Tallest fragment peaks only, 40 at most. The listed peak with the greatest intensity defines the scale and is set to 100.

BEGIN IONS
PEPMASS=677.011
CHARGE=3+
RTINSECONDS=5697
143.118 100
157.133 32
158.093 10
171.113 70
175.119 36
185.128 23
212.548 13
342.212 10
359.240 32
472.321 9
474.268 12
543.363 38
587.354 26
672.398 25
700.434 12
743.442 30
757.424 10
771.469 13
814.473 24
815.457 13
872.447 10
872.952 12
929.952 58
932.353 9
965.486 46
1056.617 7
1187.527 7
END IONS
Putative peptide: VADDDETARELAAEAIALR - firm, 99%
Modifications: none
Explained intensity: 85%
Cleavages seen: 12 of 18
Measured neutral mass: 2028.011 Da
Order not shown by the fragments: E6-R9, E10-L11, A17-L18
Explained peaks: {"a2": 143.118, "int(LA-CO)": 157.133, "y1-NH3": 158.093, "b2": 171.113, "y1": 175.119, "int(LA)": 185.128, "y3-NH3": 342.212, "y3": 359.240, "y4": 472.321, "y5": 543.363, "y6": 672.398, "y7": 743.442, "y14++": 757.424, "y8": 814.473, "y16++": 872.447, "y16++ isotope": 872.952, "y17++": 929.952, "y18++": 965.486, "y10": 1056.617}

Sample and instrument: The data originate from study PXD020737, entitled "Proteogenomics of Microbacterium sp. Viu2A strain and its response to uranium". Origin (species): Microbacterium sp. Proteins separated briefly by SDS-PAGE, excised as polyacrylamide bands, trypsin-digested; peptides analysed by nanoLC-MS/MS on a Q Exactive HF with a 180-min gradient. Recorded for this sample: strain: Viu2A. Peptides were produced with trypsin as the protease. Measurements were performed with Q Exactive HF as the instrument.